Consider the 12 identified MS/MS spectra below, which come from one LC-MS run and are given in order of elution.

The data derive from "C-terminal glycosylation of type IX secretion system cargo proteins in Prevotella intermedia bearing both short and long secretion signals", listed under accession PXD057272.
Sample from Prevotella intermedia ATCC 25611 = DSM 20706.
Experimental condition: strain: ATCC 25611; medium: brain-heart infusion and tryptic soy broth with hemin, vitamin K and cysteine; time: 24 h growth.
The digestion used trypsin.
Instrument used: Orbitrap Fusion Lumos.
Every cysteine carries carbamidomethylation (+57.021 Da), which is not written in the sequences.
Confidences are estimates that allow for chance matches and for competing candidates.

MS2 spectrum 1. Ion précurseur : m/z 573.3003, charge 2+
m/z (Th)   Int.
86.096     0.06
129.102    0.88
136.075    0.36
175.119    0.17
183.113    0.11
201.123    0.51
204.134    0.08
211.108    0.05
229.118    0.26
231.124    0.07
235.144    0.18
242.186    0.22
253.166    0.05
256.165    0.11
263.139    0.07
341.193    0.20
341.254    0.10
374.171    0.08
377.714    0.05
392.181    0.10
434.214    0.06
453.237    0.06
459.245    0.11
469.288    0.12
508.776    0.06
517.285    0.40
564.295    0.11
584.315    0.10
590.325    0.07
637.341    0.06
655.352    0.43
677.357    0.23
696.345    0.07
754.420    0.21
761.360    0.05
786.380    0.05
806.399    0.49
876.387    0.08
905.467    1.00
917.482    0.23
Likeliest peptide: EVYVADKHGK (almost certain)
Molecular formula: C51H80N14O16
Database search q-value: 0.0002
What each peak is: 129.102 y1-H2O+ | 136.075 Y immonium | 201.123 a2+ | 204.134 y2+ | 211.108 b2-H2O+ | 229.118 b2+ | 235.144 internal-VY-CO | 263.139 internal-VY | 341.193 y3+ | 374.171 b3-H2O+ | 377.714 y7++ | 392.181 b3+ | 459.245 y8++ | 469.288 y4+ | 508.776 y9++ | 564.295 p-H2O++ | 584.315 y5+ | 637.341 y6-H2O+ | 655.352 y6+ | 754.420 y7+ | 917.482 y8+

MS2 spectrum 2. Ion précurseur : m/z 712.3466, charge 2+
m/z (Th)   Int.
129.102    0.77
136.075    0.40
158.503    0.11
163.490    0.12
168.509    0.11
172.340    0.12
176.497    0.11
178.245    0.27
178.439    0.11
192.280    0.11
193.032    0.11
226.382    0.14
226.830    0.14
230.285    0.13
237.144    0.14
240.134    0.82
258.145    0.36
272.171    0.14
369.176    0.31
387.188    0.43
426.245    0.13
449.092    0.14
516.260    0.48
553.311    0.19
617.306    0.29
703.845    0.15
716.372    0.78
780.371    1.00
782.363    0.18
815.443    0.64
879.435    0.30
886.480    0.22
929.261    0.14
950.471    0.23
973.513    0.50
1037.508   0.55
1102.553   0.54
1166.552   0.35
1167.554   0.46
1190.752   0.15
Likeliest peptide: EKESAVYTPM(+15.99)PR (almost certain)
Molecular formula: C61H98N16O21S
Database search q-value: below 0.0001
What each peak is: 136.075 Y immonium | 240.134 b2-H2O+ | 258.145 b2+ | 272.171 y2+ | 369.176 b3-H2O+ | 387.188 b3+ | 516.260 y4+ | 553.311 y5-CH4SO+ | 617.306 y5+ | 716.372 y6-CH4SO+ | 780.371 y6+ | 815.443 y7-CH4SO+ | 879.435 y7+ | 886.480 y8-CH4SO+ | 950.471 y8+ | 973.513 y9-CH4SO+ | 1037.508 y9+ | 1102.553 y10-CH4SO+ | 1166.552 y10+ | 1167.554 y10+ M+1

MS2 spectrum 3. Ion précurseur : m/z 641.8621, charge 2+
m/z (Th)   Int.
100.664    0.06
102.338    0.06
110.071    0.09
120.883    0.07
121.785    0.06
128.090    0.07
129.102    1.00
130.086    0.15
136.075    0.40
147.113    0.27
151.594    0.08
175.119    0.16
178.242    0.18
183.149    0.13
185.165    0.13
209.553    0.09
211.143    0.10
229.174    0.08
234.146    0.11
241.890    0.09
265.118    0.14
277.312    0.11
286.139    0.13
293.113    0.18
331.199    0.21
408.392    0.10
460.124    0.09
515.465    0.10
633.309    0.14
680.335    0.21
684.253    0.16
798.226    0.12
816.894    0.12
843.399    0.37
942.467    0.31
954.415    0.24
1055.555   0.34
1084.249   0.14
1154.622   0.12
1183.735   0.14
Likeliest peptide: KVIVYNSNFAK (almost certain)
Molecular formula: C60H95N15O16
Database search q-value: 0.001
What each peak is: 129.102 y1-H2O+ | 130.086 y1-NH3+ | 136.075 Y immonium | 147.113 y1+ | 211.143 b2-NH3+ | 680.335 y6+ | 843.399 y7+ | 942.467 y8+ | 1055.555 y9+ | 1154.622 y10+

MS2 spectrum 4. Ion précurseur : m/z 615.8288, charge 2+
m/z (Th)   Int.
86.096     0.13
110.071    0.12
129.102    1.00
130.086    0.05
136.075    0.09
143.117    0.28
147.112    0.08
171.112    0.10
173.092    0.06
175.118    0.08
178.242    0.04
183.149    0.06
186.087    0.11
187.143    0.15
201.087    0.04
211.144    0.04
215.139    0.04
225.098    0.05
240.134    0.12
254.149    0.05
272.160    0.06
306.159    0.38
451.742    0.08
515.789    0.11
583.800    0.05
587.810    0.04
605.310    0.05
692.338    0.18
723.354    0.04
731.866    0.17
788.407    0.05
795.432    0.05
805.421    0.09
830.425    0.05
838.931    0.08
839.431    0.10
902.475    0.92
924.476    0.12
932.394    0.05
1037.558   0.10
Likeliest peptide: AEKPISIADMR (almost certain)
Molecular formula: C52H91N15O17S
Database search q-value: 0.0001
What each peak is: 86.096 L/I immonium | 173.092 a2+ | 175.118 y1+ | 201.087 b2+ | 254.149 internal-SIA-H2O | 272.160 internal-SIA | 306.159 y2+ | 451.742 y8++ | 515.789 y9++ | 605.310 y5+ | 692.338 y6+ | 805.421 y7+ | 902.475 y8+

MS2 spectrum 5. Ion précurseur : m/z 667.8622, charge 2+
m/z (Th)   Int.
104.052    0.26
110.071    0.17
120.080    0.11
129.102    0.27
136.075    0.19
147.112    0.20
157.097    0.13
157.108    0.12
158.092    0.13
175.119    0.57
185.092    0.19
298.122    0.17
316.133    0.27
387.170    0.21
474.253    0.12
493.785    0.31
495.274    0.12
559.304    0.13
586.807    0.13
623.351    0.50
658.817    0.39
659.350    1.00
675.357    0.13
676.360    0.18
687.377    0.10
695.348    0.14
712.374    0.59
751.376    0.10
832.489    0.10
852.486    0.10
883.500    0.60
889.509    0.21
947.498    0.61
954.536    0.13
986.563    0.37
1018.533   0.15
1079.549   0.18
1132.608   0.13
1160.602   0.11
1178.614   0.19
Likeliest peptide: RVGGINDFTSIR (highly likely)
Molecular formula: C57H95N19O18
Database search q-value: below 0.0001
What each peak is: 120.080 F immonium | 129.102 internal-VG-CO | 157.097 internal-VG | 157.108 y1-H2O+ | 158.092 y1-NH3+ | 175.119 y1+ | 474.253 y8-H2O++ | 623.351 y5+ | 659.350 p-NH3++ | 695.348 b7-NH3+ | 712.374 b7+ | 947.498 y8-H2O+ | 1079.549 y10+ | 1132.608 a11+ | 1160.602 b11+ | 1178.614 y11+
Looks chimeric with: SPMAPVTM(+15.99)GLASR/2 at m/z 667.33, with 185.092 b2+ | 316.133 b3+ | 387.170 b4+ | 751.376 y7+ | 1018.533 y10+

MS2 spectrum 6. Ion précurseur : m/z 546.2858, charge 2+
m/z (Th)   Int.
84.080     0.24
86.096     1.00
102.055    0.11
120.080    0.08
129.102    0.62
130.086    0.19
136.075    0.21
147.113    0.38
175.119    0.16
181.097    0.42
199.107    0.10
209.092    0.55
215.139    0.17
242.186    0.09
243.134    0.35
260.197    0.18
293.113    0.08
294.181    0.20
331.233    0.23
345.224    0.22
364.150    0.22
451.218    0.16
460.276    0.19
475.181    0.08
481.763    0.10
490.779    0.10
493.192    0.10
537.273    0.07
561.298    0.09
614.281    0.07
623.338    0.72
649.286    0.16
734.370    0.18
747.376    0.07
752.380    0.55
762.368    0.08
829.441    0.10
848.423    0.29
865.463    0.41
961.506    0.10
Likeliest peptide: EPLEYEAIK (almost certain)
Molecular formula: C50H78N10O17
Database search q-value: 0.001
Protein: succinate dehydrogenase (sdhA, A0A0S3UKA6)
Organism: Prevotella intermedia
What each peak is: 84.080 K-NH3 immonium | 86.096 L/I immonium | 102.055 a1+ | 129.102 y1-H2O+ | 130.086 y1-NH3+ | 136.075 Y immonium | 147.113 y1+ | 199.107 a2+ | 209.092 b2-H2O+ | 215.139 internal-LE-CO | 242.186 y2-H2O+ | 243.134 internal-LE | 260.197 y2+ | 293.113 internal-EY | 331.233 y3+ | 364.150 internal-YEA | 451.218 b4-H2O+ | 460.276 y4+ | 481.763 y8++ | 493.192 internal-EYEA | 537.273 p-H2O++ | 614.281 b5-H2O+ | 623.338 y5+ | 734.370 y6-H2O+ | 752.380 y6+ | 865.463 y7+

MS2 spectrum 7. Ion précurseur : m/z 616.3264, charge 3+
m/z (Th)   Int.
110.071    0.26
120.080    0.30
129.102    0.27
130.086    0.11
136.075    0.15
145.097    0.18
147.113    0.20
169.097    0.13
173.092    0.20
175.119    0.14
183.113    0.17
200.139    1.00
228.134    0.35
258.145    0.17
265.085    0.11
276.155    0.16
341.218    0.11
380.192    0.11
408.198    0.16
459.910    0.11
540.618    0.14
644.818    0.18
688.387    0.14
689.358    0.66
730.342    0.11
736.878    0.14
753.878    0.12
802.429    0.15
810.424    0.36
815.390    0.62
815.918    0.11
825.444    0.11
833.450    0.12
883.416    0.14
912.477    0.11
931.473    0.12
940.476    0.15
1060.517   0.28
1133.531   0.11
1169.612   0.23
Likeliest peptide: NILEHAGSISHELAVEK (almost certain)
Molecular formula: C80H131N23O27
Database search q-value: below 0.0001
What each peak is: 110.071 H immonium | 129.102 y1-H2O+ | 130.086 y1-NH3+ | 147.113 y1+ | 200.139 a2+ | 228.134 b2+ | 258.145 y2-H2O+ | 276.155 y2+ | 341.218 b3+ | 380.192 internal-LEH | 540.618 y15+++ | 644.818 b12++ | 688.387 y6+ | 689.358 y13++ | 736.878 b14++ | 753.878 y14++ | 810.424 y15++ | 825.444 y7+ | 912.477 y8+ | 1169.612 y11+

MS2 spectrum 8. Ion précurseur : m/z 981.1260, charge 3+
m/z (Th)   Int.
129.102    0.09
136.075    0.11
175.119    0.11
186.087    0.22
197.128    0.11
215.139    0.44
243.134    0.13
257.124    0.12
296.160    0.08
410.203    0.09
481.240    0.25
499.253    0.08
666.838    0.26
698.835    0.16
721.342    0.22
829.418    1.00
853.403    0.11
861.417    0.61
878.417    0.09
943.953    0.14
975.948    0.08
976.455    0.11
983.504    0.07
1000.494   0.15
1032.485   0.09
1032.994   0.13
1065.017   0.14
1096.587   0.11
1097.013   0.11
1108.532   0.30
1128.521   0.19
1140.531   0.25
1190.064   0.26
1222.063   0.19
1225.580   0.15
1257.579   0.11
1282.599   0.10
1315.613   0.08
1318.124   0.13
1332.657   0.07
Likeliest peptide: EIANAYSELNDPIDQEERFKEQM(+15.99)R (highly likely)
Molecular formula: C124H193N35O46S
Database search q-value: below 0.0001
Protein: Lysine--tRNA ligase (lysS, A0A2D3L5L2)
Organism: Prevotella intermedia
What each peak is: 136.075 Y immonium | 175.119 y1+ | 215.139 a2+ | 243.134 b2+ | 257.124 internal-ANA | 296.160 b3-H2O+ | 410.203 b4-H2O+ | 481.240 b5-H2O+ | 499.253 b5+ | 666.838 y10-CH4SO++ | 698.835 y10++ | 829.418 y13-CH4SO++ | 861.417 y13++ | 943.953 y15-CH4SO++ | 975.948 y15++ | 976.455 y15++ M+1 | 1000.494 y16-CH4SO++ | 1032.485 y16++ | 1032.994 y16++ M+1 | 1065.017 y17-CH4SO++ | 1097.013 y17++ | 1108.532 y18-CH4SO++ | 1140.531 y18++ | 1190.064 y19-CH4SO++ | 1222.063 y19++ | 1225.580 y20-CH4SO++ | 1257.579 y20++ | 1332.657 y10-CH4SO+

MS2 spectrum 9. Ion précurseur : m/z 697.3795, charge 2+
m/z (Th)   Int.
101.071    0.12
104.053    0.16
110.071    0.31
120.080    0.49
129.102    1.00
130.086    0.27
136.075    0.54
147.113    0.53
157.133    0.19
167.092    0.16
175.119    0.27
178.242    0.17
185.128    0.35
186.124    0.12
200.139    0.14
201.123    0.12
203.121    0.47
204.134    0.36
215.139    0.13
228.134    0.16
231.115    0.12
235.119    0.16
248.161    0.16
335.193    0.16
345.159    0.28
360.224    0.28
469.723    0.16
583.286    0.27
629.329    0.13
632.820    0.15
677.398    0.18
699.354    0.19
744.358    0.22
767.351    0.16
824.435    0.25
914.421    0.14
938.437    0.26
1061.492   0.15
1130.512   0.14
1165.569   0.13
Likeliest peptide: IATGNIM(+15.99)GFIGVGK (highly likely)
Molecular formula: C62H104N16O18S
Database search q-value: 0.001
What each peak is: 104.053 M immonium | 120.080 F immonium | 129.102 y1-H2O+ | 130.086 y1-NH3+ | 147.113 y1+ | 157.133 a2+ | 185.128 b2+ | 186.124 y2-H2O+ | 204.134 y2+ | 360.224 y4+ | 677.398 y7+ | 699.354 b7-H2O+ | 824.435 y8+

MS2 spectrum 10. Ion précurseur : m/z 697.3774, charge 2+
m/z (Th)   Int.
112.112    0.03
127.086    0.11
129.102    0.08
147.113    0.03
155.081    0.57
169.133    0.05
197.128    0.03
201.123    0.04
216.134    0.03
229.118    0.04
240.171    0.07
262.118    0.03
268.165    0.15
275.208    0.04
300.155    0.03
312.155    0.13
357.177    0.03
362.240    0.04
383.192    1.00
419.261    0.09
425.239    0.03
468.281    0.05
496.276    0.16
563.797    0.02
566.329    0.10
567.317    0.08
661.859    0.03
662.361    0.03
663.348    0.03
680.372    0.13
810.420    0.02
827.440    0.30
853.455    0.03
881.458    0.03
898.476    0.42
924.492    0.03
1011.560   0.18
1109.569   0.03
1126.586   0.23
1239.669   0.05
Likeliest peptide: IGWLAFRSCRK (highly likely)
Molecular formula: C63H100N20O14S
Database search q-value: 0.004
Protein: Cell surface protein (CTM46_02465, A0A2D3LLW7)
Organism: Prevotella intermedia
What each peak is: 129.102 y1-H2O+ | 147.113 y1+ | 827.440 b7-NH3+ | 853.455 y6+ | 924.492 y7+

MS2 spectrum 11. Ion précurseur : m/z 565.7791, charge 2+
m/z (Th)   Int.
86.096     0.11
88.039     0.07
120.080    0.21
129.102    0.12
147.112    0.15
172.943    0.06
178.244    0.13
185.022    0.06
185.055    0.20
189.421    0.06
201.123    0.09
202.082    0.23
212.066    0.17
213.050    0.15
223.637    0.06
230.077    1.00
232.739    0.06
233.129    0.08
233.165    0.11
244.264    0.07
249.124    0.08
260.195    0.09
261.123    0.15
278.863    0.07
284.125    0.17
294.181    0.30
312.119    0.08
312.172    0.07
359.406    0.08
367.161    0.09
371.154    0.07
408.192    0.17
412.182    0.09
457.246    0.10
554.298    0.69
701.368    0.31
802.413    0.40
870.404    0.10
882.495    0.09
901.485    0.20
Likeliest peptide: DNVTFPYFK (almost certain)
Molecular formula: C55H75N11O15
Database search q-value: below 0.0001
What each peak is: 88.039 a1+ | 120.080 F immonium | 129.102 y1-H2O+ | 147.112 y1+ | 201.123 internal-VT | 202.082 a2+ | 212.066 b2-H2O+ | 213.050 b2-NH3+ | 230.077 b2+ | 233.129 internal-PY-CO | 249.124 internal-TF | 261.123 internal-PY | 294.181 y2+ | 312.119 b3-NH3+ | 408.192 internal-FPY | 412.182 b4-H2O+ | 457.246 y3+ | 554.298 y4+ | 701.368 y5+ | 802.413 y6+ | 901.485 y7+

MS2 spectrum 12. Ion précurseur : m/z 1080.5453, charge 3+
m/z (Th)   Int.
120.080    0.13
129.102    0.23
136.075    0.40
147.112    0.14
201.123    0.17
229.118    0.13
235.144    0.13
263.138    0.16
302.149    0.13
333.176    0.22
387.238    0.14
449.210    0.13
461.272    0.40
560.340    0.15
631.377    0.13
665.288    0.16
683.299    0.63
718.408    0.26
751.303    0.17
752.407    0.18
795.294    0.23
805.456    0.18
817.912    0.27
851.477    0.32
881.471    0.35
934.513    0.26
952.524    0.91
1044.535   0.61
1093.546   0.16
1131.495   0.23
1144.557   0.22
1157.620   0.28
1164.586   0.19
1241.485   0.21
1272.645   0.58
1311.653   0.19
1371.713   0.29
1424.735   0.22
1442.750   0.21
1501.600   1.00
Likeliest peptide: FPGIISHVTPPGGGTTDYAVDIYYSAVKGEK (almost certain)
Molecular formula: C149H223N35O46
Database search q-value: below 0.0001
What each peak is: 120.080 F immonium | 129.102 y1-H2O+ | 136.075 Y immonium | 147.112 y1+ | 201.123 internal-IS | 229.118 internal-DI | 302.149 b3+ | 333.176 y3+ | 461.272 y4+ | 560.340 y5+ | 631.377 y6+ | 718.408 y7+ | 752.407 b7+ | 817.912 b17++ | 851.477 b8+ | 881.471 y8+ | 934.513 b9-H2O+ | 952.524 b9+ | 1044.535 y9+ | 1144.557 y22++ | 1157.620 y10+ | 1272.645 y11+ | 1371.713 y12+ | 1424.735 y13-H2O+ | 1442.750 y13+